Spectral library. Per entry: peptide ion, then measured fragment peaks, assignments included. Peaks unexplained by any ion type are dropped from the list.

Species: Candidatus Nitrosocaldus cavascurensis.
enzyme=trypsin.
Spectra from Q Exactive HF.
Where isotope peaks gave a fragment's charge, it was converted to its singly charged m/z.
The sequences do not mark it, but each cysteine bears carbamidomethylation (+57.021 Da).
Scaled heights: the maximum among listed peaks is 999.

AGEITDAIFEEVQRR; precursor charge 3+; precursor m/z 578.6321
1662.844 <289>(y14+)  1644.832 <29>(y14-H2O+)
1605.821 <143>(y13+)  1587.808 <58>(y13-H2O+)
1476.778 <582>(y12+)  1458.760 <21>(y12-H2O+)
1363.696 <999>(y11+)  1345.682 <17>(y11-H2O+)
1262.647 <281>(y10+)  1147.621 <376>(y9+)
1076.585 <78>(y8+)  1059.554 <15>(y8-NH3+)
963.500 <53>(y7+)  946.472 <82>(y7-NH3+)
799.405 <35>(y6-NH3+)  670.361 <19>(y5-NH3+)
558.345 <10>(y4+)  442.252 <13>(y3-NH3+)
401.203 <20>(GEIT internal)  300.155 <21>(GEI internal)
288.119 <34>(TDA internal)  258.108 <182>(b3+)
243.134 <14>(EI internal)  230.113 <14>(a3+)
217.082 <28>(TD internal)  215.139 <42>(IT internal)
197.128 <45>(IT-H2O internal)  189.087 <11>(TD-CO internal)
187.144 <13>(IT-CO internal)  187.071 <50>(GE internal)
175.119 <55>(y1+)  159.077 <18>(GE-CO internal)
129.066 <145>(b2+)  120.081 <18>(Imm-F)
Match probability: 99%

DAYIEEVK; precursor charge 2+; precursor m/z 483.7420
780.412 <453>(y6+)  617.350 <605>(y5+)
535.239 <102>(YIEE internal)  504.266 <447>(y4+)
486.255 <124>(y4-H2O+)  426.233 <127>(y7++)
375.223 <80>(y3+)  372.176 <129>(IEE internal)
357.213 <116>(y3-H2O+)  350.133 <56>(b3+)
246.181 <237>(y2+)  228.171 <57>(y2-H2O+)
187.071 <273>(b2+)  159.076 <767>(a2+)
147.113 <375>(y1+)  136.076 <999>(Imm-Y)
130.086 <139>(y1-NH3+)  129.102 <272>(y1-H2O+)
88.040 <67>(a1+)  86.097 <482>(Imm-L/I)
84.081 <103>(Imm-K-NH3)  84.045 <194>(Imm-E-H2O)
72.081 <90>(Imm-V)
Match probability: 99%